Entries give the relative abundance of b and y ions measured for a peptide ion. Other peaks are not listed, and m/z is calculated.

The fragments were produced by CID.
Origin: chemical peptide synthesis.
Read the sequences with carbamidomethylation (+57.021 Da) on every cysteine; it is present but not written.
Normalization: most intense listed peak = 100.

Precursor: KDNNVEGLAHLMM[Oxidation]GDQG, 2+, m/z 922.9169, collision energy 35
(821.372,100) b15(2+)
(904.365,55) y8
(885.401,49) b16(2+)
(1191.612,39) b11
(1145.508,33) y11
(1078.528,32) b10
(1322.652,31) b12
(975.402,29) y9
(870.432,29) b8
(941.469,21) b9
(700.326,20) b6
(1274.550,20) y12
(735.347,20) b13(2+)
(858.869,15) y16(2+)
(654.222,15) y6
(767.306,13) y7
(571.283,9) b5
(523.182,8) y5
(661.830,8) b12(2+)
(763.858,8) b14(2+)
(757.348,6) b7
(596.309,6) b11(2+)
(1088.486,6) y10
(1641.736,5) b15
(1373.619,5) y13
(1601.705,5) y15
(1469.688,3) b13
(801.356,3) y15(2+)
(472.215,3) b4
(488.205,2) y9(2+)
(539.767,2) b10(2+)
(1716.732,2) y16
(744.334,2) y14(2+)
(1487.662,2) y14
(687.313,2) y13(2+)
(376.146,2) y4
(573.258,2) y11(2+)
(358.172,2) b3
(544.747,2) y10(2+)
(471.238,2) b9(2+)
(1526.709,1) b14
(319.125,1) y3
(435.719,1) b8(2+)

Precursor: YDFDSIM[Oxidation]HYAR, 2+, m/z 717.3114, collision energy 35
(578.266,100) y9(2+)
(546.278,61) y4
(693.314,42) y5
(893.430,41) y7
(447.219,22) y7(2+)
(628.225,21) b5
(541.193,19) b4
(1008.457,18) y8
(409.219,15) y3
(806.398,12) y6
(635.780,10) y10(2+)
(279.098,9) b2
(630.255,9) b10(2+)
(246.156,8) y2
(594.737,8) b9(2+)
(1259.504,7) b10
(1025.403,7) b8
(504.732,7) y8(2+)
(1188.467,7) b9
(1155.525,4) y9
(741.309,4) b6
(888.344,4) b7
(426.166,3) b3
(347.160,2) y5(2+)

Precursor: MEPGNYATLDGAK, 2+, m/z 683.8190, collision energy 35
(553.777,100) y11(2+)
(1106.548,14) y11
(675.367,6) y7
(864.356,5) b8
(503.282,3) y5
(261.090,3) b2
(604.330,1) y6
(838.430,1) y8
(618.299,1) y12(2+)
(952.473,1) y9
(275.171,1) y3
(1092.467,1) b10
(1009.495,1) y10
(1220.525,1) b12
(390.198,1) y4
(529.208,1) b5
(763.308,1) b7
(692.271,1) b6
(977.440,1) b9
(415.165,1) b4
(1235.590,1) y12
(358.143,1) b3
(505.251,1) y10(2+)
(338.187,1) y7(2+)
(476.740,1) y9(2+)
(1149.488,1) b11

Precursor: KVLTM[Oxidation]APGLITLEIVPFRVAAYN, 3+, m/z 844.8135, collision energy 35
(1119.158,100) b21(2+)
(798.476,82) b15(2+)
(1083.640,71) b20(2+)
(937.489,66) y8
(748.941,32) b14(2+)
(746.912,19) y13(2+)
(1200.690,19) b22(2+)
(1048.121,15) b19(2+)
(692.399,14) b13(2+)
(1036.557,12) y9
(920.536,11) b17(2+)
(998.587,10) b18(2+)
(367.161,5) y3
(693.368,5) y6
(296.124,4) y2
(469.248,4) y8(2+)
(660.375,4) b6
(1149.641,3) y10
(589.338,3) b5
(937.033,2) y17(2+)
(571.336,2) b11(2+)
(1278.684,2) y11
(438.198,2) y4
(1040.617,2) b10
(518.782,1) y9(2+)
(627.878,1) b12(2+)
(537.267,1) y5
(1595.944,1) b15
(927.533,1) b9
(757.428,1) b7
(1141.665,1) b11
(442.302,1) b4
(575.324,1) y10(2+)
(1254.749,1) b12
(696.388,1) y12(2+)
(1383.792,1) b13
(814.449,1) b8
(1496.876,1) b14
(341.255,1) b3
(464.270,1) b9(2+)
(520.812,1) b10(2+)
(972.551,1) y18(2+)
(639.846,1) y11(2+)
(888.506,1) y16(2+)
(1391.768,1) y12
(859.996,1) y15(2+)
(1046.069,1) y19(2+)
(1492.816,1) y13
(379.217,1) b7(2+)
(847.002,1) b16(2+)

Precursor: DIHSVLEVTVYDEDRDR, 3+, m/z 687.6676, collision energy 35
(848.413,100) y14(2+)
(916.942,51) y15(2+)
(755.363,37) y12(2+)
(804.897,25) y13(2+)
(805.344,25) y6
(943.942,9) b16(2+)
(634.299,9) y10(2+)
(366.177,9) b3
(534.241,8) y8(2+)
(547.298,6) b10(2+)
(698.821,5) y11(2+)
(665.362,4) b6
(453.209,4) b4
(223.627,4) y3(2+)
(794.404,3) b7
(345.662,3) y5(2+)
(552.278,3) b5
(584.765,3) y9(2+)
(1093.589,2) b10
(628.830,2) b11(2+)
(446.247,2) y3
(893.473,2) b8
(886.429,1) b15(2+)
(484.707,1) y7(2+)
(994.520,1) b9
(281.141,1) y4(2+)
(973.484,1) y16(2+)
(447.240,1) b8(2+)
(333.184,1) b6(2+)
(1615.749,1) b14
(808.378,1) b14(2+)
(229.118,1) b2
(968.407,1) y7
(561.274,1) y4
(290.146,1) y2
(227.108,1) b4(2+)
(1371.679,1) b12
(403.175,1) y6(2+)
(690.317,1) y5
(1256.652,1) b11
(1168.523,1) y9
(1067.475,1) y8
(1500.722,1) b13
(1267.591,1) y10

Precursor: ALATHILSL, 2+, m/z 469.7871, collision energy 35
(720.440,100) b7
(219.134,58) y2
(754.446,54) y7
(807.472,27) b8
(404.240,21) b8(2+)
(185.128,16) b2
(342.208,14) y6(2+)
(607.356,8) b6
(683.409,7) y6
(357.213,5) b4
(434.269,5) y8(2+)
(377.727,5) y7(2+)
(360.724,4) b7(2+)
(332.218,3) y3
(582.361,3) y5
(494.272,3) b5
(445.302,3) y4
(256.166,2) b3
(867.530,1) y8
(291.684,1) y5(2+)
(304.182,1) b6(2+)
(132.102,1) y1

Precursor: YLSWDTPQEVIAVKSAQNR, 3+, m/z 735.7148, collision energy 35
(964.995,100) y17(2+)
(828.439,41) y15(2+)
(921.479,22) y16(2+)
(770.926,18) y14(2+)
(720.402,16) y13(2+)
(277.155,8) b2
(665.293,4) b5
(364.187,4) b3
(550.266,2) b4
(703.385,1) y6
(1021.537,1) y18(2+)
(766.341,1) b6
(575.290,1) y5
(437.249,1) y8(2+)
(488.258,1) y4
(543.325,1) y10(2+)
(802.453,1) y7
(986.574,1) y9
(493.791,1) y9(2+)
(873.490,1) y8
(859.443,1) b15(2+)
(417.220,1) y3
(288.148,1) y5(2+)
(352.196,1) y6(2+)
(1342.744,1) y12
(894.962,1) b16(2+)
(863.393,1) b7
(1120.495,1) b9
(1502.753,1) b13
(991.452,1) b8
(289.162,1) y2
(401.730,1) y7(2+)
(1219.563,1) b10
(1332.647,1) b11
(1214.685,1) y11
(244.632,1) y4(2+)

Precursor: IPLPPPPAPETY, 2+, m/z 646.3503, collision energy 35
(783.476,100) b8
(509.224,70) y4
(1009.572,23) b10
(1110.619,23) b11
(283.129,13) y2
(518.334,6) b5
(774.367,5) y7
(615.386,5) b6
(968.472,4) y9
(324.228,4) b3
(677.314,3) y6
(580.261,2) y5
(871.420,2) y8
(421.281,2) b4
(211.144,1) b2
(182.081,1) y1
(880.529,1) b9
(712.439,1) b7
(412.171,1) y3
(1081.556,1) y10

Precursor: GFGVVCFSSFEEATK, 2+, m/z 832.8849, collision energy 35
(1205.514,100) y10
(1304.583,78) y11
(898.415,46) y8
(1045.484,43) y9
(804.374,23) y14(2+)
(811.383,21) y7
(767.354,16) b7
(361.187,15) b4
(460.255,15) b5
(724.351,11) y6
(577.283,10) y5
(620.286,10) b6
(730.840,9) y13(2+)
(652.795,8) y11(2+)
(448.240,8) y4
(854.387,6) b8
(603.261,6) y10(2+)
(262.119,5) b3
(1346.572,5) b12
(1518.657,5) b14
(1217.530,4) b11
(702.329,4) y12(2+)
(1088.487,4) b10
(1417.609,4) b13
(319.198,3) y3
(941.419,3) b9
(1460.673,3) y13
(1403.651,2) y12
(248.160,1) y2
(523.245,1) y9(2+)
(406.195,1) y7(2+)
(1607.741,1) y14

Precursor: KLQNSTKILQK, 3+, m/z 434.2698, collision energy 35
(586.854,100) y10(2+)
(530.311,32) y9(2+)
(501.340,22) y4
(577.848,21) b10(2+)
(388.255,14) y3
(513.819,10) b9(2+)
(629.434,9) y5
(147.113,8) y1
(457.277,8) b8(2+)
(466.282,6) y8(2+)
(242.186,6) b2
(672.367,6) b6
(315.221,5) y5(2+)
(365.745,4) y6(2+)
(370.245,3) b3
(275.171,3) y2
(484.288,3) b4
(931.557,3) y8
(409.261,3) y7(2+)
(800.462,3) b7
(251.173,3) y4(2+)
(730.482,2) y6
(571.320,2) b5
(913.547,2) b8
(1026.631,2) b9
(817.514,2) y7
(286.164,1) b5(2+)
(138.089,1) y2(2+)
(1059.616,1) y9

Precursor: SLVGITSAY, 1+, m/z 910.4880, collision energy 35
(729.414,100) b8
(571.345,22) b6
(658.377,21) b7
(710.372,20) y7
(470.297,20) b5
(611.304,11) y6
(441.198,7) y4
(554.282,3) y5
(357.213,3) b4
(340.150,1) y3
(300.192,1) b3
(823.456,1) y8